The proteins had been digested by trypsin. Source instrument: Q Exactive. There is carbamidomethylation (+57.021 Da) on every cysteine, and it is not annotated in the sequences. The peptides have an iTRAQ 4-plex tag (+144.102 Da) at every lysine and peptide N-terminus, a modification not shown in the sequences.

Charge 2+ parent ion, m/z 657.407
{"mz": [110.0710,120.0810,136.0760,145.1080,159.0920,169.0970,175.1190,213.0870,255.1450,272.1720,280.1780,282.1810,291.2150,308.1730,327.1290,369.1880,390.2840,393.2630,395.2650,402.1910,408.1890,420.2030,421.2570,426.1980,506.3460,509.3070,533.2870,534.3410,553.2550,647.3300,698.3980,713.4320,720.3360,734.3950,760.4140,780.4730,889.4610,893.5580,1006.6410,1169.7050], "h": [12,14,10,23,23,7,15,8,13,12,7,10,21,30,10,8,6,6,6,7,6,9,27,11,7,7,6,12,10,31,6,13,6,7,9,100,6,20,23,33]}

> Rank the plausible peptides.
1) YLLPAILNPR: 0.99

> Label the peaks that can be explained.
y1 at 175.1190; y2 at 272.1720; y7 at 780.4730; y8 at 893.5580; y9 at 1006.6410; b1 at 308.1730; b2 at 421.2570; b3 at 534.3410; y2-17 at 255.1450; y3-17 at 369.1880; a1 at 280.1780; a2 at 393.2630; a3 at 506.3460; internal PA at 169.0970; internal LPA at 282.1810; internal LLPA at 395.2650; internal PAILN at 509.3070; Y immonium at 136.0760; intact tag at 145.1080

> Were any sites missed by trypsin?
Missed sites: 0.

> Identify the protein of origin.
von Willebrand factor A domain-containing protein 5A (Vwa5a, Q99KC8), residues 143 to 152.